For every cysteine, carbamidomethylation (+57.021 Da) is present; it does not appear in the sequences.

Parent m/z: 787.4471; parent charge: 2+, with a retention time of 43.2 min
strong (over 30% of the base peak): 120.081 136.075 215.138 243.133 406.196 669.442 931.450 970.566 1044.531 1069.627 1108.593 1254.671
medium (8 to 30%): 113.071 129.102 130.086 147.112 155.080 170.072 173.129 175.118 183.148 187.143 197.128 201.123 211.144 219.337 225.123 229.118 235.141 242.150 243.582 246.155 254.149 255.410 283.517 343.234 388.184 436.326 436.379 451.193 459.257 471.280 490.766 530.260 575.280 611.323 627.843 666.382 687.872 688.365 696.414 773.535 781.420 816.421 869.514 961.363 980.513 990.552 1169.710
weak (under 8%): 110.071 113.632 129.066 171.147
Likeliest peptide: EIYVVTAEGLRPVK
P(correct): 0.99
Theoretical neutral mass: 1572.8875 Da; Explained intensity: 44%; Protein match: DNA damage-binding protein 1 (DDB1, Q16531); Location: 40-53; Protein's organism: Homo sapiens
Labelled peaks: y1-H2O at 129.10 | y1-NH3 at 130.09 | imm. Y at 136.08 | y1 at 147.11 | internal-VT-CO at 173.13 | internal-PV at 197.13 | internal-VT at 201.12 | a2 at 215.14 | b2-H2O at 225.12 | b2 at 243.13 | y3 at 343.23 | b3-H2O at 388.18 | b3 at 406.20 | y12++ at 666.38 | y6 at 669.44 | y8 at 869.51 | y9 at 970.57 | y10 at 1069.63

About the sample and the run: Species: Homo sapiens. Fragmentation by HCD.